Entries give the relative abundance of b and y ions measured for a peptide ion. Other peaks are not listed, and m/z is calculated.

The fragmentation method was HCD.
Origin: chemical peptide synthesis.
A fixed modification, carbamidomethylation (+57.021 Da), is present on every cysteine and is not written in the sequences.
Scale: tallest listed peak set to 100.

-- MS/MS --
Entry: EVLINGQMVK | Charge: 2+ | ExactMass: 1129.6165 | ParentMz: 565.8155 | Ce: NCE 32
676.345 Th, 100 y6
789.429 Th, 55 y7
902.513 Th, 50 y8
229.118 Th, 45 b2
562.302 Th, 28 y5
342.202 Th, 14 b3
147.113 Th, 14 y1
377.222 Th, 11 y3
246.181 Th, 7 y2
505.280 Th, 3 y4
395.218 Th, 2 y7++
451.760 Th, 1 y8++
455.286 Th, 1 b4
1001.581 Th, 1 y9

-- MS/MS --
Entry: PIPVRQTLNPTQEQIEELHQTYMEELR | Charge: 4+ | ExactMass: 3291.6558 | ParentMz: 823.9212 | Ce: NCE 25
1028.180 Th, 100 y25+++
211.144 Th, 33 b2
1137.539 Th, 10 y18++
1019.600 Th, 10 b9
758.695 Th, 8 y18+++
1038.489 Th, 8 y16++
974.459 Th, 7 y15++
1206.557 Th, 6 y9
1069.498 Th, 6 y8
288.203 Th, 6 y2
941.440 Th, 6 y7
789.367 Th, 4 y12++
510.303 Th, 4 b9++
840.392 Th, 4 y6
603.782 Th, 4 y9++
909.938 Th, 4 y14++
845.909 Th, 3 y13++
905.557 Th, 3 b8
175.119 Th, 3 y1
1089.013 Th, 3 y17++
1319.641 Th, 2 y10
724.846 Th, 2 y11++
417.246 Th, 2 y3
396.740 Th, 2 b7++
677.329 Th, 2 y5
546.288 Th, 2 y4
1065.875 Th, 2 y26+++
1194.560 Th, 1 y19++
1577.726 Th, 1 y12
660.324 Th, 1 y10++
1448.684 Th, 1 y11
796.709 Th, 1 y19+++
801.934 Th, 1 b14++
609.354 Th, 1 b11++
737.904 Th, 1 b13++
959.480 Th, 1 b24+++

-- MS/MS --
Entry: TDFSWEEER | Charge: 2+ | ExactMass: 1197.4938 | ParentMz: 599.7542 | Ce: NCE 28
835.358 Th, 100 y6
982.427 Th, 75 y7
748.326 Th, 72 y5
217.082 Th, 59 b2
562.247 Th, 44 y4
364.150 Th, 15 b3
491.717 Th, 14 y7++
433.204 Th, 13 y3
304.162 Th, 12 y2
1097.453 Th, 11 y8
451.182 Th, 8 b4
175.119 Th, 7 y1
374.667 Th, 5 y5++
418.183 Th, 2 y6++
637.262 Th, 1 b5
766.304 Th, 1 b6

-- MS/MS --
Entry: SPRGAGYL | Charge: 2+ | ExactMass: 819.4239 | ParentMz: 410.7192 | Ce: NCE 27
689.337 Th, 100 b7
132.102 Th, 61 y1
526.273 Th, 41 b6
295.165 Th, 9 y2
469.252 Th, 7 b5
345.172 Th, 6 b7++
367.203 Th, 2 y7++
341.193 Th, 2 b3
636.346 Th, 2 y6
733.399 Th, 1 y7
263.640 Th, 1 b6++
398.215 Th, 1 b4
352.187 Th, 1 y3
185.092 Th, 1 b2
480.245 Th, 1 y5

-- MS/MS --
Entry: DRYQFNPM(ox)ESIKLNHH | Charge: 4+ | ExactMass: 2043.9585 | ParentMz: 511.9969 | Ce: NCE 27
611.306 Th, 100 y10++
407.873 Th, 51 y10+++
563.257 Th, 46 b4
156.077 Th, 43 y1
710.326 Th, 22 b5
824.369 Th, 19 b6
668.327 Th, 13 y11++
435.199 Th, 8 b3
520.263 Th, 7 y4
562.779 Th, 7 y9++
282.132 Th, 6 b4++
272.135 Th, 5 b2
489.262 Th, 4 y8++
412.688 Th, 3 b6++
977.516 Th, 3 y8
648.358 Th, 3 y5
355.666 Th, 2 b5++
741.862 Th, 2 y12++
293.136 Th, 1 y2

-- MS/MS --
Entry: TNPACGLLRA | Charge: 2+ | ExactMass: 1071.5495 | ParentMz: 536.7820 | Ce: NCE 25
429.237 Th, 100 y8++
857.466 Th, 52 y8
216.098 Th, 23 b2
689.376 Th, 11 y6
529.346 Th, 7 y5
760.413 Th, 5 y7
486.258 Th, 3 y9++
384.188 Th, 2 b4
492.258 Th, 2 b9++
246.156 Th, 2 y2
359.240 Th, 2 y3
544.218 Th, 1 b5
313.151 Th, 1 b3
472.324 Th, 1 y4
345.192 Th, 1 y6++
827.408 Th, 1 b8
714.324 Th, 1 b7

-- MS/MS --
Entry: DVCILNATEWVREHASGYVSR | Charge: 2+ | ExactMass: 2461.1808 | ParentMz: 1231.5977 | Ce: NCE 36
375.133 Th, 100 b3
1174.084 Th, 61 y20++
723.865 Th, 37 y12++
175.119 Th, 36 y1
876.432 Th, 33 y8
488.217 Th, 28 b4
1144.542 Th, 16 b20++
739.373 Th, 14 y7
215.103 Th, 13 b2
1005.475 Th, 12 y9
874.429 Th, 12 y15++
668.336 Th, 11 y6
581.304 Th, 9 y5

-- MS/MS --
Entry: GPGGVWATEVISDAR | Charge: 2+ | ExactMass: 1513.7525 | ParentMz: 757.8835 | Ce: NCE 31
1147.574 Th, 100 y10
961.495 Th, 54 y9
890.458 Th, 42 y8
246.156 Th, 38 y2
368.193 Th, 27 b5
269.124 Th, 15 b4
554.272 Th, 13 b6
789.410 Th, 12 y7
1360.686 Th, 12 y13
660.367 Th, 11 y6
561.299 Th, 10 y5
212.103 Th, 9 b3
625.309 Th, 9 b7
1246.643 Th, 9 y11
448.215 Th, 8 y4
155.081 Th, 7 b2
175.119 Th, 6 y1
1303.664 Th, 5 y12
1269.611 Th, 2 b13
361.183 Th, 2 y3
729.373 Th, 2 y14++
481.251 Th, 2 y9++
855.400 Th, 1 b9

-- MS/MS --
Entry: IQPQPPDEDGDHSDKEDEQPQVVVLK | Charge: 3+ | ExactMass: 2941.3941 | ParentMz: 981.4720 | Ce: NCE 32
1238.577 Th, 100 y22++
242.150 Th, 50 b2
782.513 Th, 29 y7
1351.133 Th, 20 y24++
458.334 Th, 18 y4
359.265 Th, 16 y3
1190.051 Th, 13 y21++
260.197 Th, 12 y2
147.113 Th, 11 y1
1039.615 Th, 9 y9
1154.642 Th, 8 y10
1411.779 Th, 7 y12
875.952 Th, 7 y15++
1141.525 Th, 6 y20++
952.401 Th, 5 b17++
1084.011 Th, 5 y19++
1750.897 Th, 5 y15
1283.684 Th, 5 y11
961.976 Th, 4 y17++
557.402 Th, 4 y5
467.261 Th, 4 b4
1019.490 Th, 3 y18++
1342.109 Th, 3 b24++
1922.945 Th, 3 y17
339.203 Th, 3 b3
1193.507 Th, 2 b21++

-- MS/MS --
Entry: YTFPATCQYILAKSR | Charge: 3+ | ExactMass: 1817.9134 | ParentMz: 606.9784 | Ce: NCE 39
574.367 Th, 100 y5
461.283 Th, 72 y4
687.451 Th, 58 y6
850.515 Th, 54 y7
978.573 Th, 34 y8
390.246 Th, 32 y3
175.119 Th, 32 y1
1138.604 Th, 32 y9
265.118 Th, 30 b2
1239.651 Th, 27 y10
262.151 Th, 26 y2
1310.688 Th, 20 y11
704.374 Th, 18 y12++
620.329 Th, 14 y10++
569.805 Th, 10 y9++
655.848 Th, 8 y11++
287.687 Th, 5 y5++
1407.741 Th, 4 y12
231.145 Th, 2 y4++
777.909 Th, 2 y13++
489.790 Th, 2 y8++
344.229 Th, 2 y6++

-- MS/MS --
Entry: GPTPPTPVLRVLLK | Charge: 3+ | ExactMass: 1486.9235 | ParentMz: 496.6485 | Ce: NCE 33
616.908 Th, 100 y11++
568.382 Th, 42 y10++
469.331 Th, 33 y8++
937.656 Th, 30 y8
155.081 Th, 23 b2
256.129 Th, 14 b3
1135.756 Th, 12 y10
519.855 Th, 11 y9++
147.113 Th, 7 y1
667.432 Th, 5 y12++
1038.703 Th, 5 y9
260.197 Th, 3 y2
741.535 Th, 2 y6
840.603 Th, 1 y7
628.450 Th, 1 y5
472.349 Th, 1 y4
353.182 Th, 1 b4
373.281 Th, 1 y3

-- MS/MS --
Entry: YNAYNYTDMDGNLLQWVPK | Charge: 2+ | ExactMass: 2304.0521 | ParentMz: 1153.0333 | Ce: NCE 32
244.166 Th, 100 y2
278.114 Th, 78 b2
349.151 Th, 75 b3
343.234 Th, 19 y3
529.313 Th, 13 y4
147.113 Th, 12 y1
657.372 Th, 10 y5
626.257 Th, 9 b5
1516.746 Th, 8 y13
512.214 Th, 7 b4
1054.604 Th, 7 y9
770.456 Th, 7 y6
789.320 Th, 6 b6
1169.631 Th, 6 y10
1300.672 Th, 5 y11
1415.699 Th, 5 y12
883.540 Th, 3 y7
1679.810 Th, 2 y14
1005.395 Th, 1 b8
1793.853 Th, 1 y15